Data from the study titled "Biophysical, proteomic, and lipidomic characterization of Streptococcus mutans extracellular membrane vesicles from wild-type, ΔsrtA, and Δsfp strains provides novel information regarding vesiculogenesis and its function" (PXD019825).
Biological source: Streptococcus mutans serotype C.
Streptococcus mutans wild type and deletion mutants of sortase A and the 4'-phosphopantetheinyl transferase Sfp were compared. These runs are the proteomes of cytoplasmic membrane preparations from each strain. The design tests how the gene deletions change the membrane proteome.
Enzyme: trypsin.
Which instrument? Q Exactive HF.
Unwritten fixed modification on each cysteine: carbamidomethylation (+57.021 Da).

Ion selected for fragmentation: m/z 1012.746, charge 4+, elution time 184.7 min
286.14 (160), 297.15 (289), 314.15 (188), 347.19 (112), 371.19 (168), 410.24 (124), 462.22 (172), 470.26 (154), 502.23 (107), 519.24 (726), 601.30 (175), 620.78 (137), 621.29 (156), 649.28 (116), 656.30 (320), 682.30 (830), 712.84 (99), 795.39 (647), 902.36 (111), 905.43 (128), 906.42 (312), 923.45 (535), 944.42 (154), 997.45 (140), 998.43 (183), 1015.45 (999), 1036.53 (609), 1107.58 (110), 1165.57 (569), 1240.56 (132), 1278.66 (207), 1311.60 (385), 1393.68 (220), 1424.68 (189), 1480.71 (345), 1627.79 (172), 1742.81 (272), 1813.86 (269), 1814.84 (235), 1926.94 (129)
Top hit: IAVDAMGGDNAPQAIVEGVNQALADFSDIEIQLYGDEAK
Probability correct: 99%
Elemental formula: C175H275N45O63S
Theoretical neutral mass: 4046.9419 Da
Matched intensity: 86%
Backbone bonds with an ion: 22 of 38
Residues the ladder does not order: I1-A5, G7-N10, P12-Q13, V16-A22, E37-K39
Annotated peaks: 347.19 is y3+; 462.22 is y4+; 519.24 is y5+; 682.30 is y6+; 795.39 is y7+; 923.45 is y8+; 1036.53 is y9+; 1165.57 is y10+; 1278.66 is y11+; 1393.68 is y12+; 1480.71 is y13+; 1627.79 is y14+; 1742.81 is y15+; 1813.86 is y16+; 1926.94 is y17+; 470.26 is b5+; 601.30 is b6+; 944.42 is b10+; 1015.45 is b11+; 1240.56 is b13+; 1311.60 is b14+; 1424.68 is b15+; 905.43 is y8-H2O+; 906.42 is y8-NH3+; 997.45 is b11-H2O+; 998.43 is b11-NH3+; 286.14 is internal AVD; 297.15 is internal APQ; 314.15 is internal NQA; 371.19 is internal EIQ